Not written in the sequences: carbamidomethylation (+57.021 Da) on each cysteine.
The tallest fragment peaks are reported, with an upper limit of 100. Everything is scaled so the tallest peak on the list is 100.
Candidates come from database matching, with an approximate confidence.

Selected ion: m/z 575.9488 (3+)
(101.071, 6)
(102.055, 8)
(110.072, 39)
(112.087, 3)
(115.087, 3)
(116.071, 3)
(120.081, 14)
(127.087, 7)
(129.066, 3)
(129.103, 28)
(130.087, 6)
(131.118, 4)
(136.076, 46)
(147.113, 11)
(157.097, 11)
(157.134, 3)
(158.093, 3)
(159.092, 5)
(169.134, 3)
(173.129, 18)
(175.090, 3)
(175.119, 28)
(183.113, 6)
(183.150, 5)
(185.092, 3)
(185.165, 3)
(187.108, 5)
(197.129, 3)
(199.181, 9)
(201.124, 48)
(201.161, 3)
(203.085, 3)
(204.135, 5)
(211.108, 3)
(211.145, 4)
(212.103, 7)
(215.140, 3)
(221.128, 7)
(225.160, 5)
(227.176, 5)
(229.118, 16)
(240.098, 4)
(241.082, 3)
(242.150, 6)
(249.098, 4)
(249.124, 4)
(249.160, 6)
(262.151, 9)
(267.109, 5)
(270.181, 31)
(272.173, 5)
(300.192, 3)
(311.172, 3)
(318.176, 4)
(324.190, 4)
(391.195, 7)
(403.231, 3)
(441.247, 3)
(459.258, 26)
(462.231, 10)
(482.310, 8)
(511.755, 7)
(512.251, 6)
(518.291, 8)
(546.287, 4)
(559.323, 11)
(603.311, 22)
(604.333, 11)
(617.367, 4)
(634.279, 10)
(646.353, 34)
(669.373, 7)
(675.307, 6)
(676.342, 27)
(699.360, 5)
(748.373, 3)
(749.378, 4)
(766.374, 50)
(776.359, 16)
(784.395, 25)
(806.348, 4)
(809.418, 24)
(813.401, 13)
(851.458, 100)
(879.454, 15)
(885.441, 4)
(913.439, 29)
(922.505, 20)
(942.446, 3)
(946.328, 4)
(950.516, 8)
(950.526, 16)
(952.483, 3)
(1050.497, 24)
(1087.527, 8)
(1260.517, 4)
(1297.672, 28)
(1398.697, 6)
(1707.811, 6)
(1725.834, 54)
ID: RNLIGDDEHVWTDR
P(correct): 99%
Mods: none
Monoisotopic mass: 1724.8230 Da
Mass error: +0.9 ppm
Precursor neutral mass: 1724.825 Da
Stretches of unproven order: R1-I4, G5-D6, V10-W11, T12-D13
Matched peaks:
175.119 y1 +R
391.195 y3 +TD
676.342 y5 +VW
813.401 y6 +H
942.446 y7 +E
249.160 b4²⁺
669.373 b6 +GD
784.395 b7 +D
913.439 b8 +E
1050.497 b9 +H
776.359 b13²⁺
158.093 y1-NH3
885.441 a8
1725.834 parent
102.055 immonium E
110.072 immonium H
112.087 immonium R-NH3
159.092 immonium W

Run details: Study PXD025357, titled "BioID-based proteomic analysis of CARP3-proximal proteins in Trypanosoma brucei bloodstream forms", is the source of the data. Species sampled: Trypanosoma brucei. Sample details: material: cells; time: bloodstream form. The sample was digested using trypsin. Acquired on Q Exactive. Fragments with a clear isotope pattern were recalculated as singly charged ions.